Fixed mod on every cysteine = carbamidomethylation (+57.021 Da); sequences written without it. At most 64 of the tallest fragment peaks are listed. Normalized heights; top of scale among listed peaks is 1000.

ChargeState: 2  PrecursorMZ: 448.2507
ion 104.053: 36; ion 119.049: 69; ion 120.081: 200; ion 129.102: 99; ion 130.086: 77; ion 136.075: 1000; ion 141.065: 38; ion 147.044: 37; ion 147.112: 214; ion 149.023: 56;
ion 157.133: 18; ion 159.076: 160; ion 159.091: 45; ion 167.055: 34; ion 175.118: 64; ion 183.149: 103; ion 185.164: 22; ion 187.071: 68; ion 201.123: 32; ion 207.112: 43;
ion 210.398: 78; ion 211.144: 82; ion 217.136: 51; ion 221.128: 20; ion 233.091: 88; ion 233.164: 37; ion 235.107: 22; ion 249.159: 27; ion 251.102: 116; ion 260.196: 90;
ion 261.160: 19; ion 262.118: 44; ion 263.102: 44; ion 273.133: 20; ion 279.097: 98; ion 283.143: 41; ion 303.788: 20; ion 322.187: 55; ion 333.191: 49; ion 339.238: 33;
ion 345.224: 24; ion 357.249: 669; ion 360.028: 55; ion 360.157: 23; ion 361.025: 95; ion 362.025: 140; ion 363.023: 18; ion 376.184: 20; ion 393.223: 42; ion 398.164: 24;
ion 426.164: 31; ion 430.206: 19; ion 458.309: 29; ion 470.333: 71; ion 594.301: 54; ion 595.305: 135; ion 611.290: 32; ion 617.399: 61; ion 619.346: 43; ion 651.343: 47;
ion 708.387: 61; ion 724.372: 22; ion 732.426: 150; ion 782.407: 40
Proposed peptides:
#1 YDFIPLK (very high)
Molecular formula: C45H66N8O11
Explained intensity: 60%
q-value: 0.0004
Precursor neutral mass: 894.487 Da
Stretches of unproven order: none
Fragment assignments:
136.075,imm(Y)
357.249,y3
147.112,y1
120.081,imm(F)
732.426,y6
251.102,a2
183.149,int(IP-CO)
129.102,y1-H2O
279.097,b2
260.196,y2
211.144,int(IP)
130.086,y1-NH3
470.333,y4
617.399,y5
263.102,int(DF)
233.164,int(FI-CO)
339.238,y3-H2O
426.164,b3
235.107,int(DF-CO)
376.184,int(DFI)
261.160,int(FI)

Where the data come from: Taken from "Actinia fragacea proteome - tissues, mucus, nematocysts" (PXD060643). Taxonomy: Actinia fragacea. Sample conditions: material: nematocysts; extract: SDT buffer protein extract, trypsin digest. Protease: trypsin. The spectra were recorded on Q Exactive HF.